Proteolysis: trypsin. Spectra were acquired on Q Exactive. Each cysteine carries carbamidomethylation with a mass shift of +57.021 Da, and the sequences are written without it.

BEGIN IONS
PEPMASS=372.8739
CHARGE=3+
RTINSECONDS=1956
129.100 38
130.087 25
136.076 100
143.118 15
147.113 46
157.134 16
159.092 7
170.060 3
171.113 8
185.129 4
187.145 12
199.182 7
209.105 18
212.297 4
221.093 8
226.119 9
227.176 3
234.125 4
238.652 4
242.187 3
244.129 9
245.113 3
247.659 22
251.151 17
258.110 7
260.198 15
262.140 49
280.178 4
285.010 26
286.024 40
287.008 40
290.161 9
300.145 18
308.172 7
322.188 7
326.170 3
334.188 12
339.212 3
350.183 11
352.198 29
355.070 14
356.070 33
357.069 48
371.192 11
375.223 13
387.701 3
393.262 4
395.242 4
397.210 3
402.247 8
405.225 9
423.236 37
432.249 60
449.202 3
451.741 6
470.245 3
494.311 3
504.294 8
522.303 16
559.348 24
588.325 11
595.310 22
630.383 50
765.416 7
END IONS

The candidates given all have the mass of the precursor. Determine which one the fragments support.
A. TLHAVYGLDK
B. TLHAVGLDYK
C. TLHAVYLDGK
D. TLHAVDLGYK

Which one? A, TLHAVYGLDK. The b and y ions that match come to 10 for A, 8 for B, 8 for C and 7 for D.

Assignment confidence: almost certain
Interpreted peaks:
  136.076 Y immonium
  432.249 y4
  262.140 y2
  147.113 y1
  423.236 b4
  352.198 b3
  130.087 y1-17
  595.310 y5
  209.105 internal HA
  251.151 internal LH
  522.303 b5
  143.118 internal AV-28
  375.223 y3
  187.145 a2
  334.188 b3-18
  244.129 y2-18
  405.225 b4-18
  171.113 internal AV
  504.294 b5-18
  221.093 internal YG
  308.172 internal HAV
  765.416 y7
  322.188 internal LHA
  451.741 y8^2
  395.242 a4
  245.113 y2-17
  449.202 internal YGLD
  494.311 a5